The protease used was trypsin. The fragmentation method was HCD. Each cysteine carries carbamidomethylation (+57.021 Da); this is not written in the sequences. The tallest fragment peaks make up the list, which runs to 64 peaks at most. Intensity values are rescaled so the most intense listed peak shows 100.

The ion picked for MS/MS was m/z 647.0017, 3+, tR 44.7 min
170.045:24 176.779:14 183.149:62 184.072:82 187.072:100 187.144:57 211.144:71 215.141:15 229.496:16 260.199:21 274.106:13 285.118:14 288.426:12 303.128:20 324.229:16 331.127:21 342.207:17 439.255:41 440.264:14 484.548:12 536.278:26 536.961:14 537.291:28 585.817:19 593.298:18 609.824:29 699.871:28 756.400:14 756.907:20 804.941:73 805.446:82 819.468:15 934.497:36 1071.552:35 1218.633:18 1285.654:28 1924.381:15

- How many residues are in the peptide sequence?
  Number of residues: 18.

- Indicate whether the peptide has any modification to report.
  No, none to report.

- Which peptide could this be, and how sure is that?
  GSGEPLIDVHDLISDMIK
P(correct): 0.99

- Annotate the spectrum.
  184.072 b3-H2O | 805.446 y14++ iso1 | 804.941 y14++ | 439.255 internal PLID | 934.497 y8 | 1071.552 y9 | 699.871 y12++ | 1285.654 y11 | 536.278 y9++ | 260.199 y2 | 331.127 b4 | 585.817 y10++ | 593.298 y5 | 324.229 internal PLI | 819.468 y7 | 274.106 internal SGE

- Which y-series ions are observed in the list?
  y2, y5, y7, y8, y9, y10, y11, y12 and y14.

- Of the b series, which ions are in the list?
  b4.

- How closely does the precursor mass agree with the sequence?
  Compared with the calculated m/z (646.9996), the error amounts to +3.3 ppm.

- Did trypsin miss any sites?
  None present.